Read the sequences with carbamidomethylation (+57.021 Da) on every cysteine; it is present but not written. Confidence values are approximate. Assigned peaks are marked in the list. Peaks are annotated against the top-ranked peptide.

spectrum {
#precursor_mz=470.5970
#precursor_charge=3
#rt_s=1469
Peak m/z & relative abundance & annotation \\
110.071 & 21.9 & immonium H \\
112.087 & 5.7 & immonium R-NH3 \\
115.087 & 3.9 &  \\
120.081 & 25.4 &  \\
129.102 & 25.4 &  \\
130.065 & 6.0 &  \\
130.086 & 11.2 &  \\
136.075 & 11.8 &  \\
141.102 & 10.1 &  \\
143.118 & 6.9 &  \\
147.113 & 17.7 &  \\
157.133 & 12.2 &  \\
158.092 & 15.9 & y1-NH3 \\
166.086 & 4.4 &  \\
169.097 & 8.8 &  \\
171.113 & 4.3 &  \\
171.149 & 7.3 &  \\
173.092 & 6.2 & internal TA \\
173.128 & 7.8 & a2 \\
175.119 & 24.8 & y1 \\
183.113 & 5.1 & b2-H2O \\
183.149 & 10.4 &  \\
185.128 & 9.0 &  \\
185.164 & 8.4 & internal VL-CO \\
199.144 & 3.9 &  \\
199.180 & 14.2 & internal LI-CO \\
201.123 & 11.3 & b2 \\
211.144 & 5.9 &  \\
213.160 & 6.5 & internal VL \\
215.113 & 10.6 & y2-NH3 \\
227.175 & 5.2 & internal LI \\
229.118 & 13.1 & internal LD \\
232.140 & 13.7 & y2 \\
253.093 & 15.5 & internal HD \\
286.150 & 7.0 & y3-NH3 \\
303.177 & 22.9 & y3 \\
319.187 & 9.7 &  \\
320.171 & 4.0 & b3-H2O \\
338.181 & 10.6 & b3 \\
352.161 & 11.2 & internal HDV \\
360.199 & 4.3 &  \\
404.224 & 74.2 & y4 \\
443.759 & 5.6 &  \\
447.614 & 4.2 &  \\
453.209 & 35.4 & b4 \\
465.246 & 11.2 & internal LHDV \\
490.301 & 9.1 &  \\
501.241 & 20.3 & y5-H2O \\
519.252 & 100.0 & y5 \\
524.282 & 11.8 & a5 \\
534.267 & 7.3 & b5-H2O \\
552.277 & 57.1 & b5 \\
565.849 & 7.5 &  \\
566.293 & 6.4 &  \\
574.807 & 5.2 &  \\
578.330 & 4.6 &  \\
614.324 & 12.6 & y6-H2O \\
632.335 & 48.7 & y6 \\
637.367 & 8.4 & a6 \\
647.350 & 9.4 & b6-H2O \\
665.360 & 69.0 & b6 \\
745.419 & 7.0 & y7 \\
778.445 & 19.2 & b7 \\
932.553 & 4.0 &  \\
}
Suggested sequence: SLHDVLILDTAGR
Confidence: secure, 99%
Error: +1.2 ppm; Explained intensity: 75%; Cleavages seen: 11 of 12; Organism: Coprothermobacter proteolyticus; Stretches of unproven order: S1-L2

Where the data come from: Sample conditions: organism: SEM1b microbial consortium (Ruminiclostridium thermocellum, Coprothermobacter proteolyticus, Methanothermobacter thermautotrophicus and others); material: cells from culture; medium: spruce cellulose medium; time: 13 h. Proteins were cut into peptides with trypsin. Spectra from Q Exactive, fragmentation method HCD.